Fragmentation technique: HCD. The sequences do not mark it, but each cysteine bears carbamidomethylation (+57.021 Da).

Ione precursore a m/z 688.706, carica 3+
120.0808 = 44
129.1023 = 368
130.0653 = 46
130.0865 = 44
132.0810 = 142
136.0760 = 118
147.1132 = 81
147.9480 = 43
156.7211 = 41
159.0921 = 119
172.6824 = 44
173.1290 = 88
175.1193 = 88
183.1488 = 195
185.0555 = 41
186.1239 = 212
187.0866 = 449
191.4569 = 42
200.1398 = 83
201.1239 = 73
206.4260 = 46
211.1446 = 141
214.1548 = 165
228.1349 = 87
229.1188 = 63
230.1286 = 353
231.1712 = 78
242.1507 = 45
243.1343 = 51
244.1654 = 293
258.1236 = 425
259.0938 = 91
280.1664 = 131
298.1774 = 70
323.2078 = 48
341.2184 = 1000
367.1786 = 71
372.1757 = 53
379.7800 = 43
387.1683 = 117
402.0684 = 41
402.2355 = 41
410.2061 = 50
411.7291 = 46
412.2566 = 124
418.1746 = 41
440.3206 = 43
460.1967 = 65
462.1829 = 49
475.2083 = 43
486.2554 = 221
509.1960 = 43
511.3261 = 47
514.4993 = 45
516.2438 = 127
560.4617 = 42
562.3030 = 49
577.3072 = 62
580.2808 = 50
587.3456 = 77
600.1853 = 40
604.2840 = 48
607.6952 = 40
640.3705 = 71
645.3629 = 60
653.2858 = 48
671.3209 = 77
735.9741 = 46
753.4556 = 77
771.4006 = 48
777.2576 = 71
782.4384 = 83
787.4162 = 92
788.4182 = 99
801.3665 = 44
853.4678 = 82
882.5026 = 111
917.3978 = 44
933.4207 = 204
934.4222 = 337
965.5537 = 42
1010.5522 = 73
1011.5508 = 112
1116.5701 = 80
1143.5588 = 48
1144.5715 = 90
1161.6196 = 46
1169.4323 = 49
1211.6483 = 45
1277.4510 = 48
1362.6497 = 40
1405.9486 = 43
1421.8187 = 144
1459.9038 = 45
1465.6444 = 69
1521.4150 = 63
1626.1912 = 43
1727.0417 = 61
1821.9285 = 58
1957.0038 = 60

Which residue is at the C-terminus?
K = lysine.

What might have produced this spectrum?
AWEAGKPLSIEEIEVAPPK
Probability: 99%

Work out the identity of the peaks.
129.1023: y1-H2O
130.0865: y1-NH3
147.1132: y1
159.0921: immonium W
230.1286: a2
244.1654: y2
258.1236: b2
280.1664: int. PLS-H2O
298.1774: int. PLS
323.2078: y3-H2O
341.2184: y3
372.1757: int. IEE
387.1683: b3
412.2566: y4
511.3261: y5
640.3705: y6
753.4556: y7
853.4678: b8
882.5026: y8
1011.5508: y9
1211.6483: y11

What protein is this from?
Alcohol dehydrogenase class-3 (ADH5, P11766), residues 13 to 31.